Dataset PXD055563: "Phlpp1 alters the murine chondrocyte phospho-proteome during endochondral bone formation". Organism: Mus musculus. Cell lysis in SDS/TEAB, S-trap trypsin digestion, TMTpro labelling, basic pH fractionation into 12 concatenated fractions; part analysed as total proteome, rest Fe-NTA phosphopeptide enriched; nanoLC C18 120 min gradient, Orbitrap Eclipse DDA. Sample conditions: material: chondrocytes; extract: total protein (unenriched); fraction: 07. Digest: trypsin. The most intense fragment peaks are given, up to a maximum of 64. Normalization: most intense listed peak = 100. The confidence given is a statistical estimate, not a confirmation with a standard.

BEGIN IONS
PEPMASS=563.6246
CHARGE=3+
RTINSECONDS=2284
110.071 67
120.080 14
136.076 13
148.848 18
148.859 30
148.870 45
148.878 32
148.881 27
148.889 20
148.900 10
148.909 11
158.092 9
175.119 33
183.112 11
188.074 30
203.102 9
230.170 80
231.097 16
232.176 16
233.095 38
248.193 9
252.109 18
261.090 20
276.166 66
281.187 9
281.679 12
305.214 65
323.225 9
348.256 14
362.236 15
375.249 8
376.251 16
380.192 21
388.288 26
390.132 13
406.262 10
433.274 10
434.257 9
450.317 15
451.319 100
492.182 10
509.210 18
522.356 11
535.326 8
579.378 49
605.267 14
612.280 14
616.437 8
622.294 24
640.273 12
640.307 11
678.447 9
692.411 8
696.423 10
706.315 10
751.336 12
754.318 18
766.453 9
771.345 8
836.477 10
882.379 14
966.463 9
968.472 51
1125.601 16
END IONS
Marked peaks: [(451.319, "y1 +K[TMTpro]"), (579.378, "y2 +Q"), (678.447, "y3 +V"), (261.090, "b2 +ME"), (390.132, "b3 +E"), (640.273, "b5 +LH"), (754.318, "b6 +N"), (882.379, "b7 +Q"), (281.679, "y2-NH3++"), (233.095, "a2"), (612.280, "a5"), (380.192, "ELH internal"), (509.210, "HNQE internal"), (110.071, "H immonium"), (305.214, "cleaved tag")]
Plausible peptides: {"MEELHNQEVQK[TMTpro]": "confident, 99%"}
Mods: a TMTpro tag on K11
Formula: C65[13C]7H118N18[15N]2O24S
Calculated monoisotopic mass: 1687.8524 Da
Mass error: -0.3 ppm
Share of listed intensity explained: 35%
Backbone bonds with an ion: 8 of 10
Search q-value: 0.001
Source protein: Non-POU domain-containing octamer-binding protein (Nono, Q99K48)
Taxon: Mus musculus
Precursor neutral mass: 1687.852 Da
Order not shown by the fragments: M1-E2, L4-H5